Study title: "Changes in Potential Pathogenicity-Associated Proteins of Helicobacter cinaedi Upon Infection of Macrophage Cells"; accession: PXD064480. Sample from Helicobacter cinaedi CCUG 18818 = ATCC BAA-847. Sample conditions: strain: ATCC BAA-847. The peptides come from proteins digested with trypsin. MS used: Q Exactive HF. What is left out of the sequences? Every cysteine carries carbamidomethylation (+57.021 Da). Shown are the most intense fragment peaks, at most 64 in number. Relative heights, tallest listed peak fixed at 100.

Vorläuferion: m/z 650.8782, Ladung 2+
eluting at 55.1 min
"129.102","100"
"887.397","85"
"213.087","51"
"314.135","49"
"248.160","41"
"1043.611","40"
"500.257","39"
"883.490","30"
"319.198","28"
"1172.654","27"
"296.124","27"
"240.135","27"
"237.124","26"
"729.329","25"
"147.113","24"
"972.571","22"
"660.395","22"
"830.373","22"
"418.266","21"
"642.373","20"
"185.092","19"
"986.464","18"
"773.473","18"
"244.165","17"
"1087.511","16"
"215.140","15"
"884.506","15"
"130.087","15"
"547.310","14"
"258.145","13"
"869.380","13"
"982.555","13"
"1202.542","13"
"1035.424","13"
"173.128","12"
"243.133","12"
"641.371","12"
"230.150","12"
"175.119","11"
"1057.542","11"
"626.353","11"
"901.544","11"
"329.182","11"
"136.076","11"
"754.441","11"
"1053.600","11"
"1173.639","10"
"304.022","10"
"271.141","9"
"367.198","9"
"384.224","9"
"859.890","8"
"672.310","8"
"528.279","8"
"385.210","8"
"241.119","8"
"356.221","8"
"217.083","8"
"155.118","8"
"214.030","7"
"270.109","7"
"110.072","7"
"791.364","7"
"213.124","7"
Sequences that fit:
1. KEAAQILEVATK, probability 99%
Calculated mass: 1299.7398 Da | Precursor error: +1.6 ppm | Bond coverage: 11 of 11 | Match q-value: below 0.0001 | Residues whose order the peaks leave open: none
Peak annotations:
"129.102","100" = y1-18
"887.397","85" = ?
"213.087","51" = ?
"314.135","49" = ?
"248.160","41" = y2
"1043.611","40" = y10
"500.257","39" = ?
"883.490","30" = b8
"319.198","28" = y3
"1172.654","27" = y11
"296.124","27" = ?
"240.135","27" = b2-18
"237.124","26" = ?
"729.329","25" = ?
"147.113","24" = y1
"972.571","22" = y9
"660.395","22" = y6
"830.373","22" = ?
"418.266","21" = y4
"642.373","20" = ?
"185.092","19" = ?
"986.464","18" = ?
"773.473","18" = y7
"244.165","17" = ?
"1087.511","16" = ?
"215.140","15" = ?
"884.506","15" = y8-17
"130.087","15" = y1-17
"547.310","14" = y5
"258.145","13" = b2
"869.380","13" = ?
"982.555","13" = b9
"1202.542","13" = ?
"1035.424","13" = ?
"173.128","12" = ?
"243.133","12" = ?
"641.371","12" = ?
"230.150","12" = a2
"175.119","11" = ?
"1057.542","11" = ?
"626.353","11" = ?
"901.544","11" = y8
"329.182","11" = b3
"136.076","11" = ?
"754.441","11" = b7
"1053.600","11" = b10
"1173.639","10" = ?
"304.022","10" = ?
"271.141","9" = int(AAQ)
"367.198","9" = ?
"384.224","9" = int(AAQI)
"859.890","8" = ?
"672.310","8" = ?
"528.279","8" = b5
"385.210","8" = ?
"241.119","8" = b2-17
"356.221","8" = int(ILE)
"217.083","8" = ?
"155.118","8" = ?
"214.030","7" = ?
"270.109","7" = ?
"110.072","7" = ?
"791.364","7" = ?
"213.124","7" = ?